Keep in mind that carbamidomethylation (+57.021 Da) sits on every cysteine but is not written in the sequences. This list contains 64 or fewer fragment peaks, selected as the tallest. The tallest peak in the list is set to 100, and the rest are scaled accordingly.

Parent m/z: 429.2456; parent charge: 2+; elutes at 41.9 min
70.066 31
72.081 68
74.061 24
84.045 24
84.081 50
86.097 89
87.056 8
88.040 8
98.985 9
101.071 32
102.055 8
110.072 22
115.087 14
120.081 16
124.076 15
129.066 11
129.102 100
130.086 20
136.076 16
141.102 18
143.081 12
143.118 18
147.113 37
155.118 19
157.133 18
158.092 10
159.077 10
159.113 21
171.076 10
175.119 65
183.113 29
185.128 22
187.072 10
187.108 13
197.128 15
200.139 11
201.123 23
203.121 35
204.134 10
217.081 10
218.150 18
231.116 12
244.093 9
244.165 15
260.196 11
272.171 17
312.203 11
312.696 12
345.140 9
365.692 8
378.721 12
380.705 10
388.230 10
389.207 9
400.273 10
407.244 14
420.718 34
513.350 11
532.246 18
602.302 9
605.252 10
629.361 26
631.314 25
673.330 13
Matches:
* TDQIKPR - 99%
Modifications: none; Calculated mass: 856.4767 Da; Cleavages seen: 5 of 6; Order taken from the database: I4-K5
Explained peaks:
- Imm-L/I, 86.097
- y1+, 175.119
- Imm-K-NH3, 84.081
- Imm-Q, 101.071
- Imm-P, 70.066
- a1+, 74.061
- Imm-Q-NH3, 84.045
- y2+, 272.171
- y6++, 378.721
- y5-NH3++, 312.696
- y4+, 513.350
- y1-NH3+, 158.092
- b2+, 217.081
- b3+, 345.140
- Imm-D, 88.040

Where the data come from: enzyme=trypsin. Data were collected with HCD fragmentation on Q Exactive.